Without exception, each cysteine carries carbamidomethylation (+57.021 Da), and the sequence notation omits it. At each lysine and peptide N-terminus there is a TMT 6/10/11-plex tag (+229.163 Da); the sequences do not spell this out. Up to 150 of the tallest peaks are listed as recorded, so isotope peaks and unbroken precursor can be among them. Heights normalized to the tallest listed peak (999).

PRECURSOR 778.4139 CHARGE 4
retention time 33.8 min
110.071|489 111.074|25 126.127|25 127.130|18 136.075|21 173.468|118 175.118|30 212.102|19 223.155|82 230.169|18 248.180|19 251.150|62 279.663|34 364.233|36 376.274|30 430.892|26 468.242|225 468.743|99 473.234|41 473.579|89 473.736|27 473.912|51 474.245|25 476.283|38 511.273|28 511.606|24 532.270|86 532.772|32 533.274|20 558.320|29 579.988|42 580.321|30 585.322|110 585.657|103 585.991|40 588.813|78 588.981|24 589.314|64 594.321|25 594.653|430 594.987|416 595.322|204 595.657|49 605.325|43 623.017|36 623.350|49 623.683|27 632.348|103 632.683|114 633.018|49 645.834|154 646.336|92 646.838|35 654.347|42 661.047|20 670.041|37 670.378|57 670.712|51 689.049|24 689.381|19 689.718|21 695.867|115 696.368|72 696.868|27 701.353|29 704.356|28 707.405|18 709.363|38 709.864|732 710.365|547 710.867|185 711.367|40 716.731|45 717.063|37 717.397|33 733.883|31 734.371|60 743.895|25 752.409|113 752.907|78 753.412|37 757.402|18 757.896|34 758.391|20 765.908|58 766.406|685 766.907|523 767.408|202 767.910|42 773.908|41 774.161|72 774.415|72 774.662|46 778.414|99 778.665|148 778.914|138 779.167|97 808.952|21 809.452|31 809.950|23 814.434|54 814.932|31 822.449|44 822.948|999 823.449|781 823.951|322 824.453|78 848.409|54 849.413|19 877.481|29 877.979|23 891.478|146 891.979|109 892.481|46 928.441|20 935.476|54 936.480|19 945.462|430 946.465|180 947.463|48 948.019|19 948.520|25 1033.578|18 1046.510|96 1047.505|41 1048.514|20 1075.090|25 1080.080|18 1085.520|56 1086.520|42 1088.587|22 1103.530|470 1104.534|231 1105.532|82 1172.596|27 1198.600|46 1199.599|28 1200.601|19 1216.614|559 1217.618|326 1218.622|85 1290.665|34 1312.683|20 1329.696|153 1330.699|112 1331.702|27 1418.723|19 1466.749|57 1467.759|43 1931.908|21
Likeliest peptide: GRDYVDQLNQILHILGTPNEETLSR, probability 99%
Modified residues: only the fixed ones | Monoisotopic mass: 3109.6359 Da | Precursor mass error: -3.0 ppm | Intensity explained: 88% | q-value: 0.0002 | Organism: Chaetomium thermophilum | Stretches of unproven order: G1-D3, Y4-D6, T22-S24
Fragment matches:
175.118  y1
476.283  y4
605.325  y5
734.371  y6
848.409  y7
945.462  y8
473.234  y8²⁺
1046.510  y9
1103.530  y10
1216.614  y11
1329.696  y12
1466.749  y13
733.883  y13²⁺
1088.587  y19²⁺
558.320  b3
279.663  b3²⁺
935.476  b6
468.242  b6²⁺
532.270  b7²⁺
588.813  b8²⁺
1290.665  b9
645.834  b9²⁺
1418.723  b10
709.864  b10²⁺
766.406  b11²⁺
822.948  b12²⁺
891.478  b13²⁺
594.653  b13³⁺
948.019  b14²⁺
632.348  b14³⁺
670.041  b15³⁺
689.049  b16³⁺
928.441  y8-NH3
1085.520  y10-H2O
1198.600  y11-H2O
1312.683  y12-NH3
1080.080  y19-NH3²⁺
704.356  b4-NH3
701.353  b10-NH3²⁺
757.402  b11-H2O²⁺
757.896  b11-NH3²⁺
814.434  b12-NH3²⁺
1075.090  b17-NH3²⁺
773.908  parent-H2O⁴⁺
774.161  parent-NH3⁴⁺
778.414  parent⁴⁺
212.102  int. PN
223.155  int. LH-CO
251.150  int. LH
364.233  int. ILH
110.071  imm H
136.075  imm Y
230.169  tag ion
126.127  reporter
127.130  reporter
111.074  imm H isotope
468.743  b6²⁺ isotope
473.736  y8²⁺ isotope
532.772  b7²⁺ isotope
533.274  b7²⁺ 2nd isotope
589.314  b8²⁺ isotope
594.987  b13³⁺ isotope
595.322  b13³⁺ 2nd isotope
595.657  b13³⁺ 3rd isotope
632.683  b14³⁺ isotope
633.018  b14³⁺ 2nd isotope
646.336  b9²⁺ isotope
646.838  b9²⁺ 2nd isotope
670.378  b15³⁺ isotope
670.712  b15³⁺ 2nd isotope
689.381  b16³⁺ isotope
689.718  b16³⁺ 2nd isotope
710.365  b10²⁺ isotope
710.867  b10²⁺ 2nd isotope
711.367  b10²⁺ 3rd isotope
758.391  b11-NH3²⁺ isotope
766.907  b11²⁺ isotope
767.408  b11²⁺ 2nd isotope
767.910  b11²⁺ 3rd isotope
774.415  parent-NH3⁴⁺ isotope
774.662  parent-NH3⁴⁺ 2nd isotope
778.665  parent⁴⁺ isotope
778.914  parent⁴⁺ 2nd isotope
779.167  parent⁴⁺ 3rd isotope
814.932  b12-NH3²⁺ isotope
823.449  b12²⁺ isotope
823.951  b12²⁺ 2nd isotope
824.453  b12²⁺ 3rd isotope
849.413  y7 isotope
891.979  b13²⁺ isotope
892.481  b13²⁺ 2nd isotope
936.480  b6 isotope
946.465  y8 isotope
947.463  y8 2nd isotope
948.520  b14²⁺ isotope
1047.505  y9 isotope
1048.514  y9 2nd isotope
1086.520  y10-H2O isotope
1104.534  y10 isotope
1105.532  y10 2nd isotope
1199.599  y11-H2O isotope
1200.601  y11-H2O 2nd isotope
1217.618  y11 isotope
1218.622  y11 2nd isotope
1330.699  y12 isotope
1331.702  y12 2nd isotope
1467.759  y13 isotope

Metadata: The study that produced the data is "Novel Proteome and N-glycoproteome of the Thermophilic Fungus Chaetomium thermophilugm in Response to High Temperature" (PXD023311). Taxonomy: Thermochaetoides thermophila. Experimental condition: strain: CGMCC 3.17990; material: mycelium; medium: CCM medium; time: 3 days growth; temperature: 30, 50 and 55 °C mixed in one TMT set; fraction: 15. The proteins had been digested by trypsin. The instrument in this experiment was Q Exactive Plus; ions were fragmented by HCD.